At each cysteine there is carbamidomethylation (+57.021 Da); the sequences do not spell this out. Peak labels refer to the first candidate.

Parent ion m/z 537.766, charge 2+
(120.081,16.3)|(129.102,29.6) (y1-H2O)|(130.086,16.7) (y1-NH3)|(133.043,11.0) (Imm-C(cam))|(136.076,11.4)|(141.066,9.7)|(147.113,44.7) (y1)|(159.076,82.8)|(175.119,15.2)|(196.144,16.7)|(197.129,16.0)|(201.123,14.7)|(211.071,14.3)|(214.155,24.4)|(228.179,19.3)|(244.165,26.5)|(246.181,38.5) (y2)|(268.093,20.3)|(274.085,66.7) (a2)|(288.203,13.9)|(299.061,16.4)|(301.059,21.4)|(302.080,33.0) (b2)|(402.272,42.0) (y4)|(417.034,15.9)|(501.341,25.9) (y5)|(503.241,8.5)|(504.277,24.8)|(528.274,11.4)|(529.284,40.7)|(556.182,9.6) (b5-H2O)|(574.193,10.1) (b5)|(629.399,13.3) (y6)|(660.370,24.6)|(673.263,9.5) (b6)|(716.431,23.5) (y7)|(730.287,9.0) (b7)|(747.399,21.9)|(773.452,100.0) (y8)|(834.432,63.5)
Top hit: [+26.0157]-DCGSQVGVVK
Posterior probability: 0.85
Modified residues: an acetaldehyde adduct on the N-terminus
Calculated mass: 1073.5175 Da
Cleavages seen: 8 of 9
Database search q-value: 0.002
Protein: NPC intracellular cholesterol transporter 2 (NPC2, F7CIW5)
Residues: 26-35
Order not shown by the fragments: D1-C2

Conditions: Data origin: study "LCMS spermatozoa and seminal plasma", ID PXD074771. In terms of species, the sample is from Equus caballus. Sample conditions: material: seminal plasma. Enzyme used for proteolysis: trypsin. How were the spectra acquired? On Q Exactive HF, using HCD.